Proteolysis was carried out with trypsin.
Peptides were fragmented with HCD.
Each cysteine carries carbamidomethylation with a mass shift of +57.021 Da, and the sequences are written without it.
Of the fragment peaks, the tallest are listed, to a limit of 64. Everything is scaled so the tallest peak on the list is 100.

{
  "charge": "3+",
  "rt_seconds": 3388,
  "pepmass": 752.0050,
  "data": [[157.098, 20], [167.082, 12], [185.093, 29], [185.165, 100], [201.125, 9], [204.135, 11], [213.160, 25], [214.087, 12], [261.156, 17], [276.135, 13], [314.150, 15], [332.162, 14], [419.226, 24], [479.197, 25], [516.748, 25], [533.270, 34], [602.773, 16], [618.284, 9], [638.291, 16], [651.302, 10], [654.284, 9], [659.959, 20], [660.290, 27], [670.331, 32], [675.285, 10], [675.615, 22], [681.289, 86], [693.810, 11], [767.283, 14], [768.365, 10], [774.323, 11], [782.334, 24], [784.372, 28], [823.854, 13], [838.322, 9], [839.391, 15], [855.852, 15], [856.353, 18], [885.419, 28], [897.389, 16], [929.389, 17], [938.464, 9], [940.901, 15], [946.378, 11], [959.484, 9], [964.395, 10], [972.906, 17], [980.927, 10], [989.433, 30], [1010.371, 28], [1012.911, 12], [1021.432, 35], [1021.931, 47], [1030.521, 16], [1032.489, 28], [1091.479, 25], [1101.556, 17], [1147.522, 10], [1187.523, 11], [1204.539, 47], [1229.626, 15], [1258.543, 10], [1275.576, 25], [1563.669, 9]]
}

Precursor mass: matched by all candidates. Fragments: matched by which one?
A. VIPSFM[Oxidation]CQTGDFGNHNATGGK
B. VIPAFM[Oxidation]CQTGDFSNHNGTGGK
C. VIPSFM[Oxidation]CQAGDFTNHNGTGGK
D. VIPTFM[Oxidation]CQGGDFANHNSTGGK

C, namely VIPSFM[Oxidation]CQAGDFTNHNGTGGK.

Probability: 99%
What each peak is: {"157.098": "internal PS-CO", "167.082": "internal PS-H2O", "185.093": "internal PS", "185.165": "a2", "204.135": "y2", "213.160": "b2", "261.156": "y3", "314.150": "internal PSF-H2O", "332.162": "internal PSF", "419.226": "y5", "479.197": "internal PSFM[Oxidation]", "516.748": "y10++", "533.270": "y6", "602.773": "y12++", "638.291": "y13++", "670.331": "y7", "681.289": "y19+++", "693.810": "y14-NH3++", "767.283": "internal PSFM[Oxidation]CQ", "782.334": "y15++", "784.372": "y8", "823.854": "y16-CH4SO++", "855.852": "y16++", "856.353": "y16++ 13C", "885.419": "y9", "897.389": "y17-CH4SO++", "929.389": "y17++", "940.901": "y18-CH4SO++", "964.395": "y18-NH3++", "972.906": "y18++", "989.433": "y19-CH4SO++", "1012.911": "y19-NH3++", "1021.432": "y19++", "1021.931": "y19++ 13C", "1032.489": "y10", "1147.522": "y11", "1204.539": "y12", "1258.543": "y13-NH3", "1275.576": "y13", "1563.669": "y15"}